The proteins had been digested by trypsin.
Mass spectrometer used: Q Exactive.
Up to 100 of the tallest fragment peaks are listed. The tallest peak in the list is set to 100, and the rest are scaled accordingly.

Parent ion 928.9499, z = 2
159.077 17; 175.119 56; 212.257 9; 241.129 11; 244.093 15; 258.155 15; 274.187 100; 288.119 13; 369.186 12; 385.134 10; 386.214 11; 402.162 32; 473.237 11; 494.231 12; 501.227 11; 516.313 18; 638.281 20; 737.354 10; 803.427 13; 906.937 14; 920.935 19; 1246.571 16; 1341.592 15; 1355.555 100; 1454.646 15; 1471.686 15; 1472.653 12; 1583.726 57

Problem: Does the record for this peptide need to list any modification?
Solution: Yes, this peptide has carbamidomethylation on C7.

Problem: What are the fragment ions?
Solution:
ion	m/z
y1	175.119
y2	274.187
y4	516.313
y7	803.427
y11	1246.571
y13	1471.686
b2	258.155
b3	386.214
b12	1341.592
b14	1583.726
b2-NH3	241.129
b3-NH3	369.186
int. TG	159.077
int. GET	288.119

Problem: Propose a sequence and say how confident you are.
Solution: {"TRQPQPC[Carbamidomethyl]GETGEIEVR": 0.99}

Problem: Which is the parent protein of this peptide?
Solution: Long-chain fatty acid--CoA ligase (MXAN_7148, Q1CWG2), residues 352 to 367.

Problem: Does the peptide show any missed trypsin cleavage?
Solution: 1, on the C-terminal side of R2.

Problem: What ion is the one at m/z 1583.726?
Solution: Identity of m/z 1583.726: b14 - the first 14 residues (TRQPQPCGETGEIE), charge 1+.

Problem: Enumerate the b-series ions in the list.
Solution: b2, b3, b12 and b14.